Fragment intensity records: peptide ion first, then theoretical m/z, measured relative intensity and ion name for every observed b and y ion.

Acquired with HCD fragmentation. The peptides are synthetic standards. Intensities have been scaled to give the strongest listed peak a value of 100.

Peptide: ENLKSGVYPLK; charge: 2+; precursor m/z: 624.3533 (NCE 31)
763.435: 100.0 y7
357.250: 99.0 y3
244.093: 58.0 b2
891.530: 50.0 y8
147.113: 41.0 y1
520.313: 26.0 y4
676.403: 22.0 y6
1004.614: 17.0 y9
260.197: 16.0 y2
559.832: 15.0 y10²⁺
728.394: 11.0 b7
357.177: 9.0 b3
1101.594: 9.0 b10
446.269: 8.0 y8²⁺
502.811: 8.0 y9²⁺
572.304: 5.0 b5
494.759: 4.0 b9²⁺
619.381: 3.0 y5
485.272: 1.0 b4
629.325: 1.0 b6

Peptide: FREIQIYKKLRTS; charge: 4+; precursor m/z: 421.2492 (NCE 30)
433.219: 100.0 b3
504.814: 95.0 y8²⁺
604.378: 86.7 y5
448.272: 83.3 y7²⁺
546.303: 63.3 b4
476.283: 53.3 y4
366.740: 38.3 y6²⁺
732.473: 35.0 y6
568.843: 30.0 y9²⁺
674.362: 25.0 b5
304.177: 23.3 b2
512.307: 18.3 y12³⁺
895.536: 18.3 y7
363.199: 15.0 y3
217.113: 13.3 b3²⁺
106.050: 6.7 y1
302.692: 5.0 y5²⁺
337.685: 5.0 b5²⁺
273.655: 3.3 b4²⁺
336.878: 3.3 y8³⁺
787.446: 3.3 b6
207.098: 1.7 y2
299.184: 1.7 y7³⁺

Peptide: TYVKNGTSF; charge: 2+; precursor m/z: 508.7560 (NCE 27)
752.394: 100.0 y7
265.118: 42.0 b2
653.325: 32.0 y6
166.086: 24.0 y1
253.118: 20.0 y2
764.394: 7.0 b7
851.426: 7.0 b8
915.457: 7.0 y8
364.187: 4.0 b3
458.232: 4.0 y8²⁺
525.230: 4.0 y5
663.346: 2.0 b6
376.701: 1.0 y7²⁺
606.325: 1.0 b5

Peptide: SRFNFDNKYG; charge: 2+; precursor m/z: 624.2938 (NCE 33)
767.347: 100.0 b6
881.390: 56.0 b7
586.778: 36.0 b9²⁺
1009.485: 35.0 b8
505.252: 26.0 b4
652.320: 21.0 b5
239.103: 15.0 y2
244.140: 9.0 b2
367.198: 7.0 y3
481.241: 4.0 y4

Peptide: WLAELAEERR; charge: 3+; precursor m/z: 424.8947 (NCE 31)
487.257: 100.0 y8²⁺
543.799: 81.0 y9²⁺
387.217: 20.0 y6²⁺
451.738: 16.0 y7²⁺
175.119: 15.0 y1
331.220: 8.0 y2
230.635: 7.0 y3²⁺
330.675: 4.0 y5²⁺
660.342: 4.0 y5
166.114: 3.0 y2²⁺
300.171: 3.0 b2
460.263: 3.0 y3
589.305: 3.0 y4
295.156: 2.0 y4²⁺
773.426: 2.0 y6

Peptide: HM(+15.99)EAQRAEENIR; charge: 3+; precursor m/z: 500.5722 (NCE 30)
608.307: 100.0 y10²⁺
681.825: 81.8 y11²⁺
543.786: 27.3 y9²⁺
175.119: 9.1 y1
285.102: 9.1 b2
531.289: 9.1 y4
606.757: 9.1 b10²⁺
731.368: 9.1 y6
660.331: 4.5 y5

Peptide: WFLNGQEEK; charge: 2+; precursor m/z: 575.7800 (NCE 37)
817.405: 100.0 y7
704.321: 76.0 y6
147.113: 65.0 y1
590.278: 64.0 y5
964.473: 52.0 y8
276.155: 34.0 y2
334.155: 33.0 b2
405.198: 29.0 y3
447.239: 10.0 b3
533.257: 6.0 y4

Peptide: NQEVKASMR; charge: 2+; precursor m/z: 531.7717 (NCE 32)
820.435: 100.0 y7
592.324: 75.3 y5
243.109: 73.0 b2
464.229: 69.7 y4
691.392: 69.7 y6
372.151: 47.2 b3
175.119: 28.1 y1
393.191: 24.7 y3
474.750: 22.5 y8²⁺
471.220: 15.7 b4
410.721: 12.4 y7²⁺
306.159: 6.7 y2
296.665: 4.5 y5²⁺
670.352: 4.5 b6
346.200: 3.4 y6²⁺
948.493: 2.2 y8

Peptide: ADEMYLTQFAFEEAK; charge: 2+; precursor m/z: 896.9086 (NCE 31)
316.114: 100.0 b3
1070.515: 76.0 y9
1183.599: 54.0 y10
187.071: 41.0 b2
841.409: 35.0 y7
1346.663: 33.0 y11
623.304: 29.0 y5
447.154: 27.0 b4
694.341: 27.0 y6
476.235: 23.0 y4
969.468: 21.0 y8
610.218: 17.0 b5
218.150: 16.0 y2
347.193: 12.0 y3
147.113: 10.0 y1
723.302: 6.0 b6
1477.703: 4.0 y12
824.349: 3.0 b7

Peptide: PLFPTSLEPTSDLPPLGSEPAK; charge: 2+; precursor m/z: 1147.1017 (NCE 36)
895.488: 100.0 y9
211.144: 70.0 b2
315.203: 35.0 y3
1408.732: 23.0 y14
1008.572: 18.0 y10
798.436: 17.0 y8
358.213: 16.0 b3
588.299: 16.0 y6
147.113: 8.0 y1
218.150: 5.0 y2
531.277: 5.0 y5
455.265: 4.0 b4
885.472: 4.0 b8
1210.631: 4.0 y12
444.245: 3.0 y4
701.383: 3.0 y7
1123.599: 3.0 y11
1537.774: 3.0 y15
556.313: 2.0 b5
1285.631: 2.0 b12
1311.679: 2.0 y13

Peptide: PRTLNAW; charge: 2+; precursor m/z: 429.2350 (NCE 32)
582.336: 100.0 b5
653.373: 71.0 b6
205.097: 67.0 y1
468.293: 19.0 b4
276.134: 16.0 y2
291.672: 16.0 b5²⁺
254.161: 13.0 b2
355.209: 8.0 b3
234.650: 3.0 b4²⁺
760.410: 3.0 y6

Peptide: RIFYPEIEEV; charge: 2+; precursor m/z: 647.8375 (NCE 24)
1048.546: 100.0 b8
919.504: 84.0 b7
806.420: 70.0 b6
580.324: 54.0 b4
1177.589: 30.0 b9
524.777: 28.0 b8²⁺
589.298: 23.0 b9²⁺
715.351: 22.0 y6
247.129: 21.0 y2
460.255: 17.0 b7²⁺
118.086: 15.0 y1
376.171: 12.0 y3
417.261: 10.0 b3
403.713: 6.0 b6²⁺
489.255: 5.0 y4
878.414: 3.0 y7